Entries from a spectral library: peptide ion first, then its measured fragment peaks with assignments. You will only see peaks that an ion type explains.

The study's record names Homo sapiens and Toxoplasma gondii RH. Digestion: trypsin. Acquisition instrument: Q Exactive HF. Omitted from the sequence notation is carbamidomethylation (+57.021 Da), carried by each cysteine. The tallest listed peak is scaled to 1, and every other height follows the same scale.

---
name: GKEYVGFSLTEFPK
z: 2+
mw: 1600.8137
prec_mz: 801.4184
mass: [120.08, 129.10, 136.08, 147.11, 186.12, 197.13, 201.12, 215.14, 244.17, 297.16, 315.17, 391.24, 405.21, 478.23, 502.27, 520.27, 549.30, 560.27, 577.30, 617.30, 621.33, 635.32, 700.33, 734.39, 764.36, 968.49, 1025.53, 1124.60, 1287.66]
intensity: [0.08, 0.14, 0.08, 0.05, 0.08, 0.04, 0.06, 0.03, 0.15, 0.09, 0.15, 0.10, 0.04, 0.12, 0.04, 0.07, 0.06, 0.04, 0.08, 0.07, 0.07, 0.07, 0.08, 0.08, 0.07, 0.28, 1.00, 0.56, 0.31]
label: ["immonium F", "y1-H2O", "immonium Y", "y1", "b2", "LT-H2O internal", "SL internal", "LT internal", "y2", "b3-H2O", "b3", "y3", "GFSL internal", "b4", "y4-H2O", "y4", "a5", "b5-NH3", "b5", "b6-NH3", "y5", "y11-H2O 2+", "y12-NH3 2+", "y6", "b7-NH3", "y8", "y9", "y10", "y11"]
Est. probability: 99%